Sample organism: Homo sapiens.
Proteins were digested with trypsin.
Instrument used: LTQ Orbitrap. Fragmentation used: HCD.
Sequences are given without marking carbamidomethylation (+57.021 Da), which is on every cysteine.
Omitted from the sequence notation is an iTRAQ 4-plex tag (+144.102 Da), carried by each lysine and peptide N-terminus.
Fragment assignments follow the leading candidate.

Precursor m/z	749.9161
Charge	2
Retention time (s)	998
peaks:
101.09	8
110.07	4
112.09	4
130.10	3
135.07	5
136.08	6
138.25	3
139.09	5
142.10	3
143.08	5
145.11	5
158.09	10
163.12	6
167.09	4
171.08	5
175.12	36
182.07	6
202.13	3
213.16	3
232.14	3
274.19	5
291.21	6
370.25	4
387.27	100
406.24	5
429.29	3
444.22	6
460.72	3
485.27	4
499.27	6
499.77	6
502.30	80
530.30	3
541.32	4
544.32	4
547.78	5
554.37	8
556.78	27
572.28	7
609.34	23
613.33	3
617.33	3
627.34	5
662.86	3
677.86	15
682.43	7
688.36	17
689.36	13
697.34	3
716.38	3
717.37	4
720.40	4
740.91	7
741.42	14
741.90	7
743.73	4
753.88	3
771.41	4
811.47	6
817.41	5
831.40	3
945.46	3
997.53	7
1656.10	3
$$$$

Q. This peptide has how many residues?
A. 10 residues long.

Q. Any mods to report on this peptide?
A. No, none.

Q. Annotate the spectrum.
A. 175.12: y1 +R | 274.19: y2 +V | 387.27: y3 +I | 502.30: y4 +D | 617.33: y5 +D | 688.36: y6 +A | 817.41: y7 +E | 945.46: y8 +Q | 609.34: y9++ +K | 554.37: b2 +HK | 682.43: b3 +Q | 811.47: b4 +E | 997.53: b6 +AD | 499.27: b6++ | 556.78: b7++ +D | 613.33: b8++ +I | 662.86: b9++ +V | 158.09: y1-NH3 | 370.25: y3-NH3 | 485.27: y4-NH3 | 547.78: b7-H2O++ | 740.91: precursor-H2O++ | 213.16: internal-IV | 530.30: internal-KQE | 110.07: immonium H | 112.09: immonium R-NH3 | 145.11: whole tag | 499.77: b6++ iso1

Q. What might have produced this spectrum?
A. HKQEADDIVR (very high, 99%)

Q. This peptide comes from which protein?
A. Laminin subunit gamma-1 (LAMC1, P11047), residues 1190 to 1199.

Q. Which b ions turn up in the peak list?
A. b2, b3, b4, b6, b7, b8 and b9.

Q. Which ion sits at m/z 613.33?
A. You are looking at b8++ at m/z 613.33, which corresponds to the first 8 residues (HKQEADDI), charge 2+.

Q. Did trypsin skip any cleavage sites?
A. 1; cleavage was missed after K2.